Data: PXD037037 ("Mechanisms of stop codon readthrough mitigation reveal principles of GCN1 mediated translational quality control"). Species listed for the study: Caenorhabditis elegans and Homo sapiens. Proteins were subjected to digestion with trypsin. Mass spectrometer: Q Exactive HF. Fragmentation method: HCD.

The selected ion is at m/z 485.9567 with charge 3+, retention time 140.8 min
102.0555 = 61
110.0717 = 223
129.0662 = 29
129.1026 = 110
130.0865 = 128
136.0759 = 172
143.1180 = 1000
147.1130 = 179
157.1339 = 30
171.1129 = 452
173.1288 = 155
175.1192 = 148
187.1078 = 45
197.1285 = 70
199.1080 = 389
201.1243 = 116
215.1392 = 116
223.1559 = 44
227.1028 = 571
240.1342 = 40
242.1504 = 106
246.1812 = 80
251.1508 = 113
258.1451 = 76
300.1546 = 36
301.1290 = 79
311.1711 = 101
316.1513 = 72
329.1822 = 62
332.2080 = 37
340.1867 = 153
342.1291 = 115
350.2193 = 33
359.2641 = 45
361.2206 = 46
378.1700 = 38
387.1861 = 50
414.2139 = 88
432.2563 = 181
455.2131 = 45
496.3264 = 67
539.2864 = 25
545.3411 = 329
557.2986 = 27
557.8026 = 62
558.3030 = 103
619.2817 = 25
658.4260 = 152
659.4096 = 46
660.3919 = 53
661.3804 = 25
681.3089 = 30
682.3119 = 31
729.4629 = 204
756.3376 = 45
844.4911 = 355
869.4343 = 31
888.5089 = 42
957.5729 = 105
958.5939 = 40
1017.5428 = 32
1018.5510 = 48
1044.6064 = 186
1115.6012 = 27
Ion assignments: y1 (175.12), y2 (361.22), y3 (432.26), y4 (545.34), y5 (658.43), y6 (729.46), y7 (844.49), y8 (957.57), y9 (1044.61), b2 (171.11), b3 (242.15), a2 (143.12), AG internal (129.07), LS-CO internal (173.13), LS internal (201.12), AK[Carboxymethyl] internal (258.15), LDA internal (300.15), SLD internal (316.15), AGLS internal (329.18), SLDA internal (387.19)
Best match: AVAGLSLDAILAK[Carboxymethyl]R (prob. 0.75)
Precursor neutral mass: 1454.848 Da